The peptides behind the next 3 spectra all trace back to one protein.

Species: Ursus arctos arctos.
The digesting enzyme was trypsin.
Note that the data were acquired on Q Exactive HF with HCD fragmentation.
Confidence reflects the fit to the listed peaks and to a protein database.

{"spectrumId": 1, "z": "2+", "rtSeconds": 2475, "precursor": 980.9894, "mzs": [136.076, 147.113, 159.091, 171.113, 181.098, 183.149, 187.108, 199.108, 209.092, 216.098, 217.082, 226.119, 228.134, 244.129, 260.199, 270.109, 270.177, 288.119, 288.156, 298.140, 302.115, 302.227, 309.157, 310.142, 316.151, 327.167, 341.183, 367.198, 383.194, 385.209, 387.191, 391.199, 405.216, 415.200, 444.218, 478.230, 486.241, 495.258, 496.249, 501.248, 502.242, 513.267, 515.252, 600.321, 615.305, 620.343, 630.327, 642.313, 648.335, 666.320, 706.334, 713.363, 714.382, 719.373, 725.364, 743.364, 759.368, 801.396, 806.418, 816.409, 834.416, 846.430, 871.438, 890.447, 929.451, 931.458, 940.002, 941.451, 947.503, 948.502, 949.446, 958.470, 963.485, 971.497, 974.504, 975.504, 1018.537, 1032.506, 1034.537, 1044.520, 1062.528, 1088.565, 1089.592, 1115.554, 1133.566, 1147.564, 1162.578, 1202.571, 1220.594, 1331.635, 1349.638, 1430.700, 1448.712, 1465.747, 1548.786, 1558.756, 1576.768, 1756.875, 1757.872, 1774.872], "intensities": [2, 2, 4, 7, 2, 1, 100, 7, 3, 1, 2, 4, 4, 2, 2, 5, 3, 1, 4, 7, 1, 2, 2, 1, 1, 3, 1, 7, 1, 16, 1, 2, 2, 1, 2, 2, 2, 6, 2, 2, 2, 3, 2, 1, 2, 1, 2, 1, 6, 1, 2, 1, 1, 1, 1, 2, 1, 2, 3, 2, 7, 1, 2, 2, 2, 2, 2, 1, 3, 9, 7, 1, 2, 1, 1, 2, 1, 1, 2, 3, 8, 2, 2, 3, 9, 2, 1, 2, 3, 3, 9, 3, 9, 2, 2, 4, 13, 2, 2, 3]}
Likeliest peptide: DKFSGLWDLASEVQPTPA
Certainty: 0.99
Competing matches: n/a
What each peak is:
- 187.108: y2
- 288.156: y3
- 385.209: y4
- 513.267: y5
- 244.129: b2
- 391.199: b3
- 478.230: b4
- 648.335: b6
- 834.416: b7
- 949.446: b8
- 1062.528: b9
- 1133.566: b10
- 1220.594: b11
- 1349.638: b12
- 1448.712: b13
- 1576.768: b14
- 1774.872: b16
- 367.198: y4-H2O
- 495.258: y5-H2O
- 1465.747: y14-H2O
- 226.119: b2-H2O
- 630.327: b6-H2O
- 816.409: b7-H2O
- 1044.520: b9-H2O
- 1115.554: b10-H2O
- 1331.635: b12-H2O
- 666.320: b12-H2O++
- 1430.700: b13-H2O
- 1558.756: b14-H2O
- 620.343: a6
- 806.418: a7
- 1034.537: a9
- 171.113: GL internal
- 181.098: PT-H2O internal
- 199.108: PT internal
- 217.082: SE internal
- 228.134: VQ internal
- 270.109: ASE-H2O internal
- 288.119: ASE internal
- 298.140: SEV-H2O internal
- 302.115: WD internal
- 309.157: QPT-H2O internal
- 316.151: SEV internal
- 327.167: QPT internal
- 387.191: DLAS internal
- 405.216: FSGL internal
- 415.200: LWD internal
- 159.091: imm W

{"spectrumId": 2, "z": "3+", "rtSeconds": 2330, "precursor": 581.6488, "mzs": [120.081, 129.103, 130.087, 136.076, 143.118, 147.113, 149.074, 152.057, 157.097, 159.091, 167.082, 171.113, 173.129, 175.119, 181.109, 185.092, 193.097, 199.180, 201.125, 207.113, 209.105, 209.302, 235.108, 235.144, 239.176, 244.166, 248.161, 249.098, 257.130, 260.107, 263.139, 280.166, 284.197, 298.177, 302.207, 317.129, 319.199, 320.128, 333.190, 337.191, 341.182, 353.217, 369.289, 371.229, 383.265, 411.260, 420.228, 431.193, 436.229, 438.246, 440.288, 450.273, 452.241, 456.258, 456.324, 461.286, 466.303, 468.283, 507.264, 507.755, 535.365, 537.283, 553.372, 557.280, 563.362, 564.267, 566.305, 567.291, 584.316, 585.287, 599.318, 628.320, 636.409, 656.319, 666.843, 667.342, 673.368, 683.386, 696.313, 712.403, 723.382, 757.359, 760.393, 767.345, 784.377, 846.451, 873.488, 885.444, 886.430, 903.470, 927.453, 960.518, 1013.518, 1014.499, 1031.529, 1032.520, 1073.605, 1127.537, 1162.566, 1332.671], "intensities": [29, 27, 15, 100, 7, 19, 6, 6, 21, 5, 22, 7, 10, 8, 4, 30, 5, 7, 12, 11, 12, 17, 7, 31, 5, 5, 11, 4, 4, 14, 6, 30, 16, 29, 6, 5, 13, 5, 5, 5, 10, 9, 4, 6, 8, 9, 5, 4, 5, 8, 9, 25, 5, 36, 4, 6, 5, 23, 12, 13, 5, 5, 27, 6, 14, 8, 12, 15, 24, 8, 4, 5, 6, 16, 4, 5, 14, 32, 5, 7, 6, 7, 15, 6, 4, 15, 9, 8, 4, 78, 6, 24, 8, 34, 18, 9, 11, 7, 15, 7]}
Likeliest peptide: PSLLGLMQGYVQHATK
Certainty: 0.99
Competing matches: n/a
What each peak is:
- 147.113: y1
- 248.161: y2
- 319.199: y3
- 456.258: y4
- 584.316: y5
- 683.386: y6
- 846.451: y7
- 903.470: y8
- 452.241: y8++
- 1031.529: y9
- 1162.566: y10
- 1332.671: y12
- 666.843: y12++
- 723.382: y13++
- 185.092: b2
- 298.177: b3
- 411.260: b4
- 468.283: b5
- 712.403: b7
- 129.103: y1-H2O
- 130.087: y1-NH3
- 438.246: y4-H2O
- 566.305: y5-H2O
- 567.291: y5-NH3
- 333.190: y6-H2O++
- 1013.518: y9-H2O
- 1014.499: y9-NH3
- 507.264: y9-H2O++
- 507.755: y9-NH3++
- 167.082: b2-H2O
- 280.166: b3-H2O
- 450.273: b5-H2O
- 563.362: b6-H2O
- 157.097: a2
- 383.265: a4
- 440.288: a5
- 143.118: LG-CO internal
- 171.113: LG internal
- 173.129: SL-CO internal
- 181.109: HA-CO internal
- 201.125: SL internal
- 209.105: HA internal
- 235.144: YV-CO internal
- 260.107: MQ internal
- 263.139: YV internal
- 284.197: LLG internal
- 317.129: MQG internal
- 371.229: SLLG internal
- 436.229: VQHA internal
- 136.076: imm Y
- 667.342: y12++ iso1

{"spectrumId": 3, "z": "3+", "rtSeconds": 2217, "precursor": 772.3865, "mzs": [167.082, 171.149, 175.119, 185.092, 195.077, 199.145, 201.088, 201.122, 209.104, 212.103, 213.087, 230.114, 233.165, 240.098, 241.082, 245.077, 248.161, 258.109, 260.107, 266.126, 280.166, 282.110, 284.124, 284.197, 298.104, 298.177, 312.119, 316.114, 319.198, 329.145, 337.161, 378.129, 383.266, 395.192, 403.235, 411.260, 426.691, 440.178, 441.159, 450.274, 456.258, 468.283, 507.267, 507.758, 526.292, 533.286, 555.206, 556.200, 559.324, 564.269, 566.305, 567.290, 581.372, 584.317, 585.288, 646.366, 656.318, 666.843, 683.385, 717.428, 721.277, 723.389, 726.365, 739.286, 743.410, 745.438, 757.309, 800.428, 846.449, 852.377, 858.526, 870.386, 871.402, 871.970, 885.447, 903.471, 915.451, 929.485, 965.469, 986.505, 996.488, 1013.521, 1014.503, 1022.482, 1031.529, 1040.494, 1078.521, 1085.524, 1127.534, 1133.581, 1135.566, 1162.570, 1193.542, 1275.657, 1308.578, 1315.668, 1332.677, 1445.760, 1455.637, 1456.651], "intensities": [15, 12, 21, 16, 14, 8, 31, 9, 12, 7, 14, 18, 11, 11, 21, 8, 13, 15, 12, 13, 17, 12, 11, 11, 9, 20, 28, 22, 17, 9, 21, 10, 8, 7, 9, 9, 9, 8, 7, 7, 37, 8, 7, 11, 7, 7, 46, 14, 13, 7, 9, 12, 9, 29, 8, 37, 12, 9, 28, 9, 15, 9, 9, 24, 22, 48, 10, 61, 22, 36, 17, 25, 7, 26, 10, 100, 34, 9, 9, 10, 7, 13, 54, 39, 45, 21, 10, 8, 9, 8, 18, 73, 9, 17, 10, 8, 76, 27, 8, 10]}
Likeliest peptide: QEAEDPSLLGLMQGYVQHATK
Certainty: 0.99
Competing matches: n/a
What each peak is:
- 248.161: y2
- 319.198: y3
- 456.258: y4
- 584.317: y5
- 683.385: y6
- 846.449: y7
- 903.471: y8
- 1031.529: y9
- 1162.570: y10
- 1275.657: y11
- 1332.677: y12
- 666.843: y12++
- 1445.760: y13
- 723.389: y13++
- 871.970: y16++
- 929.485: y17++
- 258.109: b2
- 329.145: b3
- 757.309: b7
- 870.386: b8
- 1040.494: b10
- 566.305: y5-H2O
- 567.290: y5-NH3
- 1013.521: y9-H2O
- 1014.503: y9-NH3
- 507.267: y9-H2O++
- 507.758: y9-NH3++
- 1085.524: y20-NH3++
- 240.098: b2-H2O
- 241.082: b2-NH3
- 312.119: b3-NH3
- 440.178: b4-H2O
- 441.159: b4-NH3
- 555.206: b5-H2O
- 739.286: b7-H2O
- 852.377: b8-H2O
- 965.469: b9-H2O
- 1022.482: b10-H2O
- 1135.566: b11-H2O
- 230.114: a2
- 167.082: PS-H2O internal
- 185.092: PS internal
- 201.088: EA internal
- 201.122: SL internal
- 209.104: HA internal
- 213.087: DP internal
- 245.077: ED internal
- 260.107: MQ internal
- 266.126: QH internal
- 280.166: PSL-H2O internal
- 284.197: LLG internal
- 298.104: AED-H2O internal
- 298.177: PSL internal
- 316.114: AED internal
- 337.161: QHA internal
- 411.260: PSLL internal
- 468.283: PSLLG internal
- 581.372: PSLLGL internal

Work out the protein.
Apolipoprotein C-III (APOC3, A0A452S109, Ursus americanus).

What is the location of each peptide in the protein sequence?
QEAEDPSLLGLMQGYVQHATK (21-41), PSLLGLMQGYVQHATK (26-41), DKFSGLWDLASEVQPTPA (79-96).

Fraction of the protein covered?
The sequence coverage is 39 of 100 residues, equal to 39%.